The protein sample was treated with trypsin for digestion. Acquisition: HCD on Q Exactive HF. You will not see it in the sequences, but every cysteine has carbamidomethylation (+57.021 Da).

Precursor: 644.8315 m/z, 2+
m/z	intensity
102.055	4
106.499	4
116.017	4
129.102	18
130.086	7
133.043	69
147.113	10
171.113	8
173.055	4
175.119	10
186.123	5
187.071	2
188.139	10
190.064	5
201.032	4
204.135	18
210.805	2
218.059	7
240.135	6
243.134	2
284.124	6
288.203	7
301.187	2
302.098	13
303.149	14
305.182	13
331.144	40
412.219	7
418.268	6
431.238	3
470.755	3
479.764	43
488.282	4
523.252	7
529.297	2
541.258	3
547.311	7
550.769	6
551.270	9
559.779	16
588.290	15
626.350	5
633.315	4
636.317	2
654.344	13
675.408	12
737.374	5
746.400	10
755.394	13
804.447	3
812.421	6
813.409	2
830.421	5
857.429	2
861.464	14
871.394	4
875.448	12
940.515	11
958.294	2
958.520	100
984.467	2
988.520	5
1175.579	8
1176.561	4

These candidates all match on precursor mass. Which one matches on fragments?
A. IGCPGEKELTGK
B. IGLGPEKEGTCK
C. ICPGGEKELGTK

It's A: IGCPGEKELTGK. In terms of matched b and y ions, the counts are 17 for A, 5 for B and 12 for C.

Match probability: 99%
Ion assignments:
mz,ion
958.520,y9
133.043,C(cam) immonium
479.764,y9^2
331.144,b3
204.135,y2
129.102,y1-18
559.779,y10^2
588.290,y11^2
303.149,a3
861.464,y8
654.344,internal PGEKEL
305.182,y3
675.408,y6
940.515,y9-18
147.113,y1
551.270,y10-17^2
1175.579,y11
171.113,b2
130.086,y1-17
218.059,internal GC
412.219,internal PGEK
547.311,y5
418.268,y4
284.124,internal PGE
550.769,y10-18^2
190.064,internal GC-28
186.123,y2-18
102.055,E immonium
871.394,b8
431.238,y8^2
470.755,y9-18^2
804.447,y7
187.071,internal GE
529.297,y5-18
243.134,internal EL
636.317,prec-17^2